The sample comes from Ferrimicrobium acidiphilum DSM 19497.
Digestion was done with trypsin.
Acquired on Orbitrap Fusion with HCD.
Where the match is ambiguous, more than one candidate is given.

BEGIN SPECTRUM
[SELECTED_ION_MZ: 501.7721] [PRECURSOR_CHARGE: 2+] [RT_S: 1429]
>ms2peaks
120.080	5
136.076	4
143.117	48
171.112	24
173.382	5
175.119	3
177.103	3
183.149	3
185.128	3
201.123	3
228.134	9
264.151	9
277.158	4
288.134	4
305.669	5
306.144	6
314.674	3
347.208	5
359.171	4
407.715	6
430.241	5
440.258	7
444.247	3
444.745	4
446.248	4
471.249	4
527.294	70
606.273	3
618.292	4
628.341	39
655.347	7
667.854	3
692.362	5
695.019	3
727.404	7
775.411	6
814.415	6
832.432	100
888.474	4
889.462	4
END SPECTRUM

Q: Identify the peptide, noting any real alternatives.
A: AVGFTPSAPR, 0.99

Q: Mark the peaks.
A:
175.119 → y1 +R
430.241 → y4 +SAP
527.294 → y5 +P
264.151 → y5^2+
628.341 → y6 +T
314.674 → y6^2+
775.411 → y7 +F
832.432 → y8 +G
171.112 → b2 +AV
228.134 → b3 +G
305.669 → y6-H2O^2+
814.415 → y8-H2O
407.715 → y8-H2O^2+
143.117 → a2
288.134 → int. GFT-H2O
306.144 → int. GFT
120.080 → immonium F

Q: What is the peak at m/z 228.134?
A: m/z 228.134 is b3: the first 3 residues (AVG), charge 1+.